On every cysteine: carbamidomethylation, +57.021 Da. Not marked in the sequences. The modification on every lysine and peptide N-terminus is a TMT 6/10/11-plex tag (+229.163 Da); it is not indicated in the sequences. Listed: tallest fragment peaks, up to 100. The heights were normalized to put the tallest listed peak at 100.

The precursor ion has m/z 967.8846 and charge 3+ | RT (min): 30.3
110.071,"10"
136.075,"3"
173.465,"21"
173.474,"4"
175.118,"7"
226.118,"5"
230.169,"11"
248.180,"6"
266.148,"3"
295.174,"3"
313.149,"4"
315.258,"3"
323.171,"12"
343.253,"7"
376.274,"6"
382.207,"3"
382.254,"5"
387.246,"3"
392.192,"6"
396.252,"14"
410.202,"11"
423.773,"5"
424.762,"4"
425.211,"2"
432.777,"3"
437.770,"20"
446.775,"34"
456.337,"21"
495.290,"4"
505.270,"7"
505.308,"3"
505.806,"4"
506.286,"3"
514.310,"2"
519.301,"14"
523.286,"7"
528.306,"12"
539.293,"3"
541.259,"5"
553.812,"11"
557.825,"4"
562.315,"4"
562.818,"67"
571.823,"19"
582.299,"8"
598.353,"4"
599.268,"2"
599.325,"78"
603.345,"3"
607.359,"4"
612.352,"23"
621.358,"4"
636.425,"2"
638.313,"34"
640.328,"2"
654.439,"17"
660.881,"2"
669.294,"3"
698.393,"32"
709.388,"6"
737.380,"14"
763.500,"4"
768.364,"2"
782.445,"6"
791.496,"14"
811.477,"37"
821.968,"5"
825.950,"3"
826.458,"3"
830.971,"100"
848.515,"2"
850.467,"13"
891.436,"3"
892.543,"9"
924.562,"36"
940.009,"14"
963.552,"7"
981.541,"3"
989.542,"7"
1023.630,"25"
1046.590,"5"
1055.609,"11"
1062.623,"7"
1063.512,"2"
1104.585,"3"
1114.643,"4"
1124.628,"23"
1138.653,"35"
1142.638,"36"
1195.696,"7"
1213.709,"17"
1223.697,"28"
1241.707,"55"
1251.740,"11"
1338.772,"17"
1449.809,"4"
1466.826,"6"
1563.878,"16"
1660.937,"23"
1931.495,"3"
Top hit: LLPTHTYSVPPQSIDVLLVPGGAAAR
Confidence in the match: 0.99
Mods: only the fixed ones | Precursor mass error: -0.2 ppm | Intensity explained: 80% | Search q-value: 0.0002 | From protein: Putative thij/pfpi family protein (CTHT_0002180, G0RZ96) | Protein positions: 155-180 | Protein's organism: Chaetomium thermophilum | Observed mass: 2900.632 Da
Fragment matches: 175.118 [y1] | 599.325 [y7] | 698.393 [y8] | 811.477 [y9] | 924.562 [y10] | 1023.630 [y11] | 1138.653 [y12] | 1251.740 [y13] | 1466.826 [y15] | 1660.937 [y17] | 830.971 [y17++] | 343.253 [b1] | 456.337 [b2] | 654.439 [b4] | 791.496 [b5] | 396.252 [b5++] | 892.543 [b6] | 446.775 [b6++] | 1055.609 [b7] | 528.306 [b7++] | 1142.638 [b8] | 571.823 [b8++] | 1241.707 [b9] | 621.358 [b9++] | 1563.878 [b12] | 782.445 [b12++] | 825.950 [b13++] | 940.009 [b15++] | 989.542 [b16++] | 582.299 [y7-NH3] | 1449.809 [y15-NH3] | 821.968 [y17-H2O++] | 636.425 [b4-H2O] | 387.246 [b5-H2O++] | 437.770 [b6-H2O++] | 519.301 [b7-H2O++] | 562.818 [b8-H2O++] | 1223.697 [b9-H2O] | 612.352 [b9-H2O++] | 660.881 [b10-H2O++] | 315.258 [a1] | 763.500 [a5] | 1114.643 [a8] | 1213.709 [a9] | 226.118 [internal PQ] | 313.149 [internal PQS] | 323.171 [internal PPQ] | 410.202 [internal PPQS] | 425.211 [internal PGGAAA] | 523.286 [internal PPQSI] | 541.259 [internal PQSID] | 638.313 [internal PPQSID] | 640.328 [internal PQSIDV] | 110.071 [H immonium] | 136.075 [Y immonium] | 230.169 [intact tag] | 826.458 [b13++ iso1]

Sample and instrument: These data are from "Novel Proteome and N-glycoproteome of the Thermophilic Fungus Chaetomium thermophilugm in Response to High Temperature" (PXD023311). The sample originates from Thermochaetoides thermophila. Proteolysis was carried out with trypsin. Spectra from Q Exactive Plus, fragmentation method HCD.